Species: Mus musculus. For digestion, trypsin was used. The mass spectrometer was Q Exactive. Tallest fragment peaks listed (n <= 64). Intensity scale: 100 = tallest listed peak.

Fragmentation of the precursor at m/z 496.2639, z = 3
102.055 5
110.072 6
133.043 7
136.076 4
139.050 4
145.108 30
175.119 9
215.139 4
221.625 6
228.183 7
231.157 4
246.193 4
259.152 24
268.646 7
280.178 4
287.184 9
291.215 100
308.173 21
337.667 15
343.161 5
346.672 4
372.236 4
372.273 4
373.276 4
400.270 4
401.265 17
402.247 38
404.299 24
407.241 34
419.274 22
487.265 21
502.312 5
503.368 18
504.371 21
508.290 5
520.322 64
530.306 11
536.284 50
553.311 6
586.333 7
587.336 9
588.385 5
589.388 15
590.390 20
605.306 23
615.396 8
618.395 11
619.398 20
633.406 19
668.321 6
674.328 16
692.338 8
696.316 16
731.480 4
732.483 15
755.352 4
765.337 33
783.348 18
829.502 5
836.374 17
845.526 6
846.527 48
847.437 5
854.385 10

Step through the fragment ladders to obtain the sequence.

The precursor sits at m/z 496.2639 with charge 3+, so the neutral mass is 1485.770 Da.

Take water plus a proton (19.018) as the start and read the y series from the C-terminus:
y1 291.215: +272.197 = K(+144.10)
y2 419.274: +128.059 = Q
y3 520.322: +101.048 = T
y4 633.406: +113.084 = L/I
Step from the last y ion to MH+: 853.37 = a gap, left open

b fragments, read from the N-terminus, starting with one proton (1.007):
b1 308.173: +307.166 = Y with the terminal +144.10
b2 407.241: +99.068 = V
b3 536.284: +129.043 = E
b4 696.316: +160.032 = C(+57.02)
b5 783.348: +87.032 = S
b6 854.385: +71.037 = A

Peptide: [iTRAQ4plex]-YVEC[Carbamidomethyl]SALTQK[iTRAQ4plex] | calculated mass: 1485.774 Da. These steps cannot tell L from I.

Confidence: 0.99
Peak labels:
y1	291.22
y2	419.27
y3	520.32
y4	633.41
b1	308.17
b2	407.24
b3	536.28
b4	696.32
b5	783.35
b6	854.39
y2-H2O	401.27
y2-NH3	402.25
y3-H2O	502.31
y4-H2O	615.40
b5-H2O	765.34
b6-H2O	836.37
a1	280.18
a3	508.29
a4	668.32
a5	755.35
internal LT	215.14
immonium E	102.06
immonium C(cam)	133.04
immonium Y	136.08
intact tag	145.11